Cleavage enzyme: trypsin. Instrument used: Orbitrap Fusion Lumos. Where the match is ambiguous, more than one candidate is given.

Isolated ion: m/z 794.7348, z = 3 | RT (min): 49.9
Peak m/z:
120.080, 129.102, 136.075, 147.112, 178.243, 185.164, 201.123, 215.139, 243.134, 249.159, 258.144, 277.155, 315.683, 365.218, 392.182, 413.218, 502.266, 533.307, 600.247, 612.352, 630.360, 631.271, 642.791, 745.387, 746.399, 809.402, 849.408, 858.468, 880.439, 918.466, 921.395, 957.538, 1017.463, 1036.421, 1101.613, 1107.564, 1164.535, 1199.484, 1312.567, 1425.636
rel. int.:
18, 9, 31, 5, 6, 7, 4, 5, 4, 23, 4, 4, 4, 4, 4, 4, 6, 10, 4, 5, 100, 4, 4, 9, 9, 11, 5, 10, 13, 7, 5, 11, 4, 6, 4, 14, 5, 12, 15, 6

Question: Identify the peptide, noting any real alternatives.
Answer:
* YLDDNDGKYDLIVLDPPAFAK (99%)

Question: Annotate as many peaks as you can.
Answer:
* 147.112 = y1
* 365.218 = y3
* 533.307 = y5
* 630.360 = y6
* 315.683 = y6++
* 745.387 = y7
* 858.468 = y8
* 957.538 = y9
* 277.155 = b2
* 392.182 = b3
* 921.395 = b8
* 1199.484 = b10
* 600.247 = b10++
* 1312.567 = b11
* 129.102 = y1-H2O
* 201.123 = y2-NH3
* 249.159 = a2
* 413.218 = PPAF internal
* 120.080 = immonium F
* 136.075 = immonium Y
Likely interfering peptide: GPFSDDKQAAFLGGIAGFEESIK [z=3] - y7 809.402, y8 880.439, b10 1017.463, y11 1107.564, b11 1164.535